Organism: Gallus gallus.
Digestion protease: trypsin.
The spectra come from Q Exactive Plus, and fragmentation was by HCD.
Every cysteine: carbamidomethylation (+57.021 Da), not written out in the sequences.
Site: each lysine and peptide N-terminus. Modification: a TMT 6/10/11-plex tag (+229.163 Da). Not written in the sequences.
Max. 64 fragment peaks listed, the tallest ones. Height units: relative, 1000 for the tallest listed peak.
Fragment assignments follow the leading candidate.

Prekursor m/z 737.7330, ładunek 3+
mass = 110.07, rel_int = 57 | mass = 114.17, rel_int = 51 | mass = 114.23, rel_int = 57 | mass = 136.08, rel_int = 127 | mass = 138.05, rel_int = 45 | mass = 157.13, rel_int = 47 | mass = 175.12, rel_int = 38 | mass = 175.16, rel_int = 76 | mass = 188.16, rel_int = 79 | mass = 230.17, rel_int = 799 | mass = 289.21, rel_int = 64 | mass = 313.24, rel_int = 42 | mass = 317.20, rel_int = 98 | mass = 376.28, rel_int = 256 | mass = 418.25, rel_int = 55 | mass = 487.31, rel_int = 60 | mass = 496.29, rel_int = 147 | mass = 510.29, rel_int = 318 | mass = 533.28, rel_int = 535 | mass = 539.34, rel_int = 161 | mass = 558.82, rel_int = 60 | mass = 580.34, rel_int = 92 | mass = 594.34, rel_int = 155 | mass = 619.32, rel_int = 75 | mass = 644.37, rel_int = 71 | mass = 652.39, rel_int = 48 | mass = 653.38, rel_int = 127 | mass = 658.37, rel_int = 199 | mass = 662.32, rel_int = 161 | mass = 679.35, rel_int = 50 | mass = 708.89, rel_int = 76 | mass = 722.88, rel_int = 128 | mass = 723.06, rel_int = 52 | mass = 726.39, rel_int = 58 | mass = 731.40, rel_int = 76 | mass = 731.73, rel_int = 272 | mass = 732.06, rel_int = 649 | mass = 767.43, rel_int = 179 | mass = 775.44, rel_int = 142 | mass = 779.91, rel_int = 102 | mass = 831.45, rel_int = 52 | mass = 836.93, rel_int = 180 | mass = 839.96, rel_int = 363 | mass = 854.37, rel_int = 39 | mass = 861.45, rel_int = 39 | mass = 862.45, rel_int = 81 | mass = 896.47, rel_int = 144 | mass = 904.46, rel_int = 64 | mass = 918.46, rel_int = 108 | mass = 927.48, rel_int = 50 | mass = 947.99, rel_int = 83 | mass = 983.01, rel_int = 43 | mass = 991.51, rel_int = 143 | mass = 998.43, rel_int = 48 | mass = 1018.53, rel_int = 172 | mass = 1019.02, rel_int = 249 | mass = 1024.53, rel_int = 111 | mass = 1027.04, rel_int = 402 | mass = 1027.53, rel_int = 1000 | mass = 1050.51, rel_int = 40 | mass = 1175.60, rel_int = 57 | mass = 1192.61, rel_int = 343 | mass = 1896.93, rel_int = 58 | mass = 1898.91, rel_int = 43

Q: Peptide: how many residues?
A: Residues: 13.

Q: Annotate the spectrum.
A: 376.28: y1 | 539.34: y2 | 653.38: y3 | 767.43: y4 | 896.47: y5 | 1024.53: y6 | 1192.61: y8 | 775.44: y9++ | 839.96: y10++ | 947.99: y12++ | 317.20: b1 | 418.25: b2 | 533.28: b3 | 662.32: b4 | 510.29: b5++ | 558.82: b6++ | 594.34: b7++ | 658.37: b8++ | 722.88: b9++ | 779.91: b10++ | 836.93: b11++ | 918.46: b12++ | 1175.60: y8-NH3 | 831.45: y10-NH3++ | 289.21: a1 | 731.73: p-H2O+++ | 732.06: p-NH3+++ | 487.31: int. EK | 136.08: immonium Y | 230.17: whole tag

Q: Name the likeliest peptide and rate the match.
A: STDEKPAQENNYK
Reliability: 0.99
Alternatives: none close

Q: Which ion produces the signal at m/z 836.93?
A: What appears at m/z 836.93 is b11++, namely the first 11 residues (STDEKPAQENN), charge 2+.